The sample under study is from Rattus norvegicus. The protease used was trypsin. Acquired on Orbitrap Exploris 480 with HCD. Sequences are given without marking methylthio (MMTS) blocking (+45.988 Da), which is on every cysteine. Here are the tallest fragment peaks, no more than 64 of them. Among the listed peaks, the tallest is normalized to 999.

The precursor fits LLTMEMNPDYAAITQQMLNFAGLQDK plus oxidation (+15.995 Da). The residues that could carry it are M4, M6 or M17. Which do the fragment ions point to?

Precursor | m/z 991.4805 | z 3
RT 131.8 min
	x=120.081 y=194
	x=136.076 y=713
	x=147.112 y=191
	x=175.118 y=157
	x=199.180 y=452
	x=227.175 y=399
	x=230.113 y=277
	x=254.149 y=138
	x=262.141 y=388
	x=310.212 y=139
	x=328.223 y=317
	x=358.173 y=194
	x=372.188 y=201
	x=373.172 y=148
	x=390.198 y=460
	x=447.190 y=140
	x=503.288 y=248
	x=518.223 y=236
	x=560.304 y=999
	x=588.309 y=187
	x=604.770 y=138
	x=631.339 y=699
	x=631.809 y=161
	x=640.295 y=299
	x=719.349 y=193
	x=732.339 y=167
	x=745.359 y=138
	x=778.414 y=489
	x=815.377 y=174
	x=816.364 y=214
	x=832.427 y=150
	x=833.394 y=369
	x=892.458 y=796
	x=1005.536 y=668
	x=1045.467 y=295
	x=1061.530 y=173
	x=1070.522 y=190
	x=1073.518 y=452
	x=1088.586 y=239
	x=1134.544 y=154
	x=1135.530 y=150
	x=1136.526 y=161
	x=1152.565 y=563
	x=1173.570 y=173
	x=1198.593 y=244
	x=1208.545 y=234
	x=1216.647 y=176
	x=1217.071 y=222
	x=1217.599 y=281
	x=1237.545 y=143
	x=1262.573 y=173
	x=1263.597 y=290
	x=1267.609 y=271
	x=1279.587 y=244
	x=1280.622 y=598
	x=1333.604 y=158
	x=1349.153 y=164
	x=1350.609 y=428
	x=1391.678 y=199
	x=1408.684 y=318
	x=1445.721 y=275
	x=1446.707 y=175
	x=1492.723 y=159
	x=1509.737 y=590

M17 bears the modification, and the peptide is LLTMEMNPDYAAITQQM[+15.9949]LNFAGLQDK. On the basis of y10 at 1152.565, y11 at 1280.622 and y13 at 1509.737, the site that fits is M17, not M6. Placement on M17 fits y10 at 1152.565, y11 at 1280.622 and y13 at 1509.737; placement on M4 does not.

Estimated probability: 99%
Peaks accounted for: immonium F = 120.081, immonium Y = 136.076, y1 = 147.112, a2 = 199.180, b2 = 227.175, TQ internal = 230.113, y2 = 262.141, b3-H2O = 310.212, b3 = 328.223, TQQ internal = 358.173, y3-H2O = 372.188, y3-NH3 = 373.172, y3 = 390.198, PDYA internal = 447.190, y4 = 503.288, PDYAA internal = 518.223, y5 = 560.304, b5 = 588.309, y6 = 631.339, y11-H2O^2+ = 631.809, b6 = 719.349, y7 = 778.414, b7-H2O = 815.377, b7-NH3 = 816.364, b7 = 833.394, y8 = 892.458, y9 = 1005.536, b9 = 1045.467, y19-H2O^2+ = 1061.530, y19^2+ = 1070.522, y10-H2O = 1134.544, y10-NH3 = 1135.530, y10-NH3 13C = 1136.526, y10 = 1152.565, b10 = 1208.545, y11-NH3 = 1263.597, b11 = 1279.587, y11 = 1280.622, b12-NH3 = 1333.604, b12 = 1350.609, y12-NH3 = 1391.678, y12 = 1408.684, y13-NH3 = 1492.723, y13 = 1509.737